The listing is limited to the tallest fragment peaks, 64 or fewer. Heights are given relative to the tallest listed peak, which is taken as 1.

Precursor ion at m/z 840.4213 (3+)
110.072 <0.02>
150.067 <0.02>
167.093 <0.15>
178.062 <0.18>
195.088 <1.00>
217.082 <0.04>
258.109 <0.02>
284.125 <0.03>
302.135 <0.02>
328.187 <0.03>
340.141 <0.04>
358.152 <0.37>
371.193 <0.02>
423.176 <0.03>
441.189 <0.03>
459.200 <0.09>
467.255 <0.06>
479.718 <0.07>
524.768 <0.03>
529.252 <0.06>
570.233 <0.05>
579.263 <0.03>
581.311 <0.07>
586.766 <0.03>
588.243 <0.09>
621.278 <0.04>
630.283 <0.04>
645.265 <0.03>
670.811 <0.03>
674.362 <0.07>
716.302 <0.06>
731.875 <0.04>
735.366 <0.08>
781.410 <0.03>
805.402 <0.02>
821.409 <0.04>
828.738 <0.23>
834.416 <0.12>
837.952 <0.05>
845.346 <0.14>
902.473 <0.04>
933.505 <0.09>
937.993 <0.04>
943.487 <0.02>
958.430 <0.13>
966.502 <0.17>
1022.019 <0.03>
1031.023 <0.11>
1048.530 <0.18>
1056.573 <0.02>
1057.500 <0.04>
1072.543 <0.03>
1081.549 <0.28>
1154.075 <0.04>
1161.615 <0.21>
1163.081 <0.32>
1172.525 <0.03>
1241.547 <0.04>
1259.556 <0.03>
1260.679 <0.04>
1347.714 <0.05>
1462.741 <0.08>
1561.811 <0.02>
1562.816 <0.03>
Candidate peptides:
- GHYTEGAELVDSVLDVVRKESES [99%]
PTMs: none
Elemental formula: C107H171N29O41
Monoisotopic mass: 2518.2187 Da
Intensity explained: 89%
Neutral mass: 2518.242 Da
Order taken from the database: K19-S23
Interpreted peaks:
579.263: y5
735.366: y6
933.505: y8
467.255: y8++
1048.530: y9
524.768: y9++
1161.615: y10
581.311: y10++
1260.679: y11
1347.714: y12
674.362: y12++
1462.741: y13
731.875: y13++
1561.811: y14
781.410: y14++
837.952: y15++
902.473: y16++
937.993: y17++
966.502: y18++
1031.023: y19++
1081.549: y20++
1163.081: y21++
821.409: y22+++
195.088: b2
358.152: b3
459.200: b4
588.243: b5
645.265: b6
716.302: b7
845.346: b8
423.176: b8++
958.430: b9
479.718: b9++
1057.500: b10
529.252: b10++
1172.525: b11
586.766: b11++
1259.556: b12
630.283: b12++
217.082: y2-H2O
1022.019: y19-H2O++
1072.543: y20-H2O++
1154.075: y21-H2O++
340.141: b3-H2O
441.189: b4-H2O
570.233: b5-H2O
1241.547: b12-H2O
621.278: b12-H2O++
670.811: b13-H2O++
167.093: a2
258.109: int EGA
284.125: int VDS-H2O
302.135: int VDS
328.187: int LVD
371.193: int GAEL
110.072: immonium H
1562.816: y14 13C

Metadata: Sampled organism(s): Homo sapiens. Recorded for this sample: clinical group: histologically normal; time: fetal; material: ovary; extract: basic reversed-phase peptide fractionation; method: basic reversed-phase fractionation, LTQ Orbitrap Velos; fraction: 23. Fragmentation was done with HCD.